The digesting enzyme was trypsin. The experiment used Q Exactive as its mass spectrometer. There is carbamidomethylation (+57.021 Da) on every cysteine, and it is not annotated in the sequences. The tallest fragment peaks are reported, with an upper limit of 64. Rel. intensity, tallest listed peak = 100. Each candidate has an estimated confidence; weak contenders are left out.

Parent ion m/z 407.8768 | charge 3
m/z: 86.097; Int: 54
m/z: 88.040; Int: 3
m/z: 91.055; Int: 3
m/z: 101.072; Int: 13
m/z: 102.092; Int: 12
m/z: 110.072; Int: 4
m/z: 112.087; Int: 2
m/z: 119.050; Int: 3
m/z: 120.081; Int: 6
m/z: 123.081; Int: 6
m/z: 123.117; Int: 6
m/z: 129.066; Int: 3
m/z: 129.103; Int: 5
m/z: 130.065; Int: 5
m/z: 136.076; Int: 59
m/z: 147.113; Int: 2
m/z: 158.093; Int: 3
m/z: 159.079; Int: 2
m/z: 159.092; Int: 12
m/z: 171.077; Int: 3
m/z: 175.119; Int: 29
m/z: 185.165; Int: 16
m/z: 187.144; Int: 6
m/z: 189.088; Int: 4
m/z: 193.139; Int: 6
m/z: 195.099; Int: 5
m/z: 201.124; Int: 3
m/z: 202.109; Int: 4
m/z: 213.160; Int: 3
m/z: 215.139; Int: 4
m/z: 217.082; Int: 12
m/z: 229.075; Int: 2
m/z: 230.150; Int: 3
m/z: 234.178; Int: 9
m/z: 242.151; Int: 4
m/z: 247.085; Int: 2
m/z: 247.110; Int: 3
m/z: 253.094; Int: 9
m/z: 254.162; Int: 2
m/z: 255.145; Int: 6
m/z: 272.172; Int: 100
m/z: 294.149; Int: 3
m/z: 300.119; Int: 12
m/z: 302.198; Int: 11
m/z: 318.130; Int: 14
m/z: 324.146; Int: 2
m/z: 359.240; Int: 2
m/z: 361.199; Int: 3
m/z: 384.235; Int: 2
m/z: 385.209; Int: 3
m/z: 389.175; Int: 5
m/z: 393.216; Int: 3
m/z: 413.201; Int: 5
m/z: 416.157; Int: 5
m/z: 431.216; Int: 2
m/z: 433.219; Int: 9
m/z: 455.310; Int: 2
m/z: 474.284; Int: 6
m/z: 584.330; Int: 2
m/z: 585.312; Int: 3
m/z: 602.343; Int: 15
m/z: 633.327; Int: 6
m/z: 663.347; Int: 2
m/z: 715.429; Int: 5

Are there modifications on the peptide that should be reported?
No, none to report.

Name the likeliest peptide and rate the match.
{"TDTLQYLDPR": 0.99}

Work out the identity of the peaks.
86.10 = immonium L/I, 88.04 = immonium D, 101.07 = immonium Q, 112.09 = immonium R-NH3, 136.08 = immonium Y, 158.09 = y1-NH3, 175.12 = y1, 187.14 = TL-CO internal, 189.09 = a2, 215.14 = TL internal, 217.08 = b2, 242.15 = LQ internal, 254.16 = y2-H2O, 255.15 = y2-NH3, 272.17 = y2, 300.12 = b3-H2O, 318.13 = b3, 413.20 = b4-H2O, 431.22 = b4, 663.35 = y5

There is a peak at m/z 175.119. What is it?
m/z 175.119 = y1; the last residue (R), charge 1+.

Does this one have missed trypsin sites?
Zero.

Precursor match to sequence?
Referenced to the computed m/z of 407.8752, the error is +4.0 ppm.